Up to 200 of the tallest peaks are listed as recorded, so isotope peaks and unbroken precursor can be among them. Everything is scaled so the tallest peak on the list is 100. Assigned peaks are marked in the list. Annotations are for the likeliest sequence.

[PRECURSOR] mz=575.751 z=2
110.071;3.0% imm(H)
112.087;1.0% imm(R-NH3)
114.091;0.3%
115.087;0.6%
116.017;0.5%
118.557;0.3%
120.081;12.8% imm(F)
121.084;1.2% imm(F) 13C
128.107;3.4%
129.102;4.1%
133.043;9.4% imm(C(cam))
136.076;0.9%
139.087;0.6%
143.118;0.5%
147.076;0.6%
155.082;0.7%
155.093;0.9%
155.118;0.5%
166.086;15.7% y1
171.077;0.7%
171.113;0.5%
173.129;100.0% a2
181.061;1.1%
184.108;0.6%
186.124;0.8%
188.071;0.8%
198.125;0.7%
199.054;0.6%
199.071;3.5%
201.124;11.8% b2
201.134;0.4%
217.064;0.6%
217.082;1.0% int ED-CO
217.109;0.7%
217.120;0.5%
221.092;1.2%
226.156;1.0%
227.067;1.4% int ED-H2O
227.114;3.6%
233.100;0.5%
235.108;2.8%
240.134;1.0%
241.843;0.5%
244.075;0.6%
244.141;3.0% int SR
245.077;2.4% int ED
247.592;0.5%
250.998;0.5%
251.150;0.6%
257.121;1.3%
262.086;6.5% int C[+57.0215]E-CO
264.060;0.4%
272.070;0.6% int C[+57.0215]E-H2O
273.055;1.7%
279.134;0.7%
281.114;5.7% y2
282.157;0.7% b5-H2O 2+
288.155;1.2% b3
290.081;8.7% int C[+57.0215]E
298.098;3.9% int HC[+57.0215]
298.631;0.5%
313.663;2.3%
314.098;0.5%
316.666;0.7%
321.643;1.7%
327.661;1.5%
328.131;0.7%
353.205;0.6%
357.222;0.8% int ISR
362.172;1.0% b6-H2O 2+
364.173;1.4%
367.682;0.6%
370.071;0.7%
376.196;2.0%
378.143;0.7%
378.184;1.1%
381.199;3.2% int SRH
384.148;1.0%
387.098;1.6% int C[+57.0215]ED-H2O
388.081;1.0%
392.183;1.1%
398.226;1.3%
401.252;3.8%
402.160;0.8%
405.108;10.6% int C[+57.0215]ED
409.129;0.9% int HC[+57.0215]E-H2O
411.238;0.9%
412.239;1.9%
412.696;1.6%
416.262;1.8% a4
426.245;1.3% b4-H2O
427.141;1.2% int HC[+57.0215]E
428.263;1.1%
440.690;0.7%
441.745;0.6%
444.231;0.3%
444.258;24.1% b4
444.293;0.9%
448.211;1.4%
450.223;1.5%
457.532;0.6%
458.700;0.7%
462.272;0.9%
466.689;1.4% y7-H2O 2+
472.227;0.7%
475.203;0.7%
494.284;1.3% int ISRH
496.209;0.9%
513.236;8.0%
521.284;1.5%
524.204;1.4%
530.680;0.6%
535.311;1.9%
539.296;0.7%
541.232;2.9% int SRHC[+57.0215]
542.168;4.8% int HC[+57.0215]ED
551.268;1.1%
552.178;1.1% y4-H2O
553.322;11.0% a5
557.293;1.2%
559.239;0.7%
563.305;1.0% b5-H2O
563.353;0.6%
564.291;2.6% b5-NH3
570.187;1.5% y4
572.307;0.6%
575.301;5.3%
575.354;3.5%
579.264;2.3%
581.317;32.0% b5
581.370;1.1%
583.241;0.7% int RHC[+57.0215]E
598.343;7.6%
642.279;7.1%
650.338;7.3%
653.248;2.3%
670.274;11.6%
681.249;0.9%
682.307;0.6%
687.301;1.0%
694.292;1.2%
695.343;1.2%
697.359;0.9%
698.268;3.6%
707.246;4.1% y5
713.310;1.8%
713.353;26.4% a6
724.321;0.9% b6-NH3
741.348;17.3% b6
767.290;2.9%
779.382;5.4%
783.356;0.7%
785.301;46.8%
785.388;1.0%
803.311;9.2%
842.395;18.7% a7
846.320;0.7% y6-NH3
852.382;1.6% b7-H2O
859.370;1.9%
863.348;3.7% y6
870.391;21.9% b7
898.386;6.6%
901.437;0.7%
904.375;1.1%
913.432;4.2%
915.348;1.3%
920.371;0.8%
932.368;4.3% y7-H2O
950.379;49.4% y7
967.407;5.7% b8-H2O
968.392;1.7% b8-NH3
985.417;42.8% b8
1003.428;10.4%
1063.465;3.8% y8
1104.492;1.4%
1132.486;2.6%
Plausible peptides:
1. SISRHC[+57.0215]EDF	0.99
Mods: carbamidomethylation on C6 | Formula: C47H71N15O17S | Calculated mass: 1149.4873 Da | Explained intensity: 66% | Cleavages seen: 8 of 8 | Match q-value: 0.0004 | Source protein: Short/branched chain specific acyl-CoA dehydrogenase, mitochondrial (acdh-1, H2KZG6) | Protein positions: 30-38 | Organism: Caenorhabditis elegans | Precursor neutral mass: 1149.487 Da | Specificity: one end was not made by the enzyme

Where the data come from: Species of origin: Caenorhabditis elegans. Proteins were subjected to digestion with chymotrypsin.